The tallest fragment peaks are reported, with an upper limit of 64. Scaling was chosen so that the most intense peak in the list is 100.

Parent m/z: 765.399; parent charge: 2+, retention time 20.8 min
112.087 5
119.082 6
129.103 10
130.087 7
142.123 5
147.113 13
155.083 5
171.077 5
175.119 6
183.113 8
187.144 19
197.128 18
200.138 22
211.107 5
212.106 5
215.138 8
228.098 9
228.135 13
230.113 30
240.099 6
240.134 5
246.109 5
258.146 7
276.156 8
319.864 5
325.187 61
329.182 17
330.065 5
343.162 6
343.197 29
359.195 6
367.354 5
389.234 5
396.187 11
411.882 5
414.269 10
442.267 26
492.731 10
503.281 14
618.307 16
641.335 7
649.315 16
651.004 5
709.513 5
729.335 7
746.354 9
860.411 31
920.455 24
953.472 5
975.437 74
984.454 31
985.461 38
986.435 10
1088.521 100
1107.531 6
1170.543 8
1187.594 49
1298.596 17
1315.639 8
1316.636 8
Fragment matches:
129.103 → y1-H2O
130.087 → y1-NH3
147.113 → y1
187.144 → a2
197.128 → b2-H2O
200.138 → QV-CO internal
215.138 → b2
228.135 → QV internal
230.113 → TQ internal
258.146 → y2-H2O
276.156 → y2
325.187 → b3-H2O
329.182 → TQV internal
343.162 → IDN internal
343.197 → b3
389.234 → y3
414.269 → a4
442.267 → b4
503.281 → y4
618.307 → y5
649.315 → y11-H2O++
729.335 → y6-NH3
746.354 → y6
860.411 → y7
975.437 → y8
1088.521 → y9
1170.543 → y10-NH3
1187.594 → y10
1315.639 → y11
1316.636 → y11 isotope
Possible peptides:
  ITQVIDNQDNLEK | 0.99
Molecular formula: C64H108N18O25
Theoretical neutral mass: 1528.7733 Da
Intensity explained: 71%
Protein match: Mannitol-specific phosphotransferase enzyme IIA component (mtlA, B0MBD8)
Measured neutral mass: 1528.783 Da
Stretches of unproven order: I1-T2

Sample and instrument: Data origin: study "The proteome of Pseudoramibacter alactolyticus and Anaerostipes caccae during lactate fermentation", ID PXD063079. Organisms in this study: Anaerostipes caccae and Pseudoramibacter alactolyticus. Recorded for this sample: material: cells; time: mid-exponential phase. The enzyme used for digestion was trypsin. Acquisition details: instrument Q Exactive, fragmentation HCD.